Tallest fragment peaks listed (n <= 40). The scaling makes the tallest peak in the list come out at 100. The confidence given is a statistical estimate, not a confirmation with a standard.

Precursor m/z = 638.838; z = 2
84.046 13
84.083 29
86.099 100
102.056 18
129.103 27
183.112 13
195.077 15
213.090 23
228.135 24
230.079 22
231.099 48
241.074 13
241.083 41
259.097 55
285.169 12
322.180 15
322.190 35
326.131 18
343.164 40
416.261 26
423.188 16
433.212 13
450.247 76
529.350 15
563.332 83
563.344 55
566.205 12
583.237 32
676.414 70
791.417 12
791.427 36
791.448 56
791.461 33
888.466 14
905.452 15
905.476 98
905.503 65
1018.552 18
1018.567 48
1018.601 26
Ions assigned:
y_2 322.190
y_3 450.247
y_4 563.332
y_5 676.414
y_6 791.448
y_7 905.476
y_8 1018.567
b_2 259.097
y_3-17 433.212
y_7-17 888.466
b_2-18 241.083
b_5-18 583.237
a_1 102.056
a_2 231.099
int LN 228.135
int ND 230.079
int QR 285.169
int LND 343.164
Imm-E-18 84.046
Imm-L/I 86.099
Match: EELNDLIQRF (confidence 99%)
Chemical formula: C56H89N15O19
Calculated mass: 1275.6459 Da
Matched intensity: 65%
Bond coverage: 7 of 9
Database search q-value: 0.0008
Source protein: Pericentriolar material 1 protein (PCM1, Q15154)
Location: 340-349
Organism: Homo sapiens
Neutral mass: 1275.661 Da

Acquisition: Origin (species): Homo sapiens. The study asks whether the peptide-editing chaperone tapasin focuses the MHC class I peptide repertoire toward high-affinity ligands. MHC class I peptides were eluted from 721.220 cells engineered to express tapasin and one of three closely related allomorphs: HLA-B*44:02 (tapasin dependent), HLA-B*44:05 (tapasin independent) or HLA-B*44:05 W147A (tapasin dependent). The peptides of each line were fractionated into pools and analysed by mass spectrometry. The sample: strain: LCL 721.220; material: B-lymphoblast cell line; genotype: HLA-B*44:02 with tapasin; extract: MHC class I immunoaffinity purified peptides, acid eluted; fraction: 7. Measurement was carried out with no protease digestion. Run on TripleTOF 5600.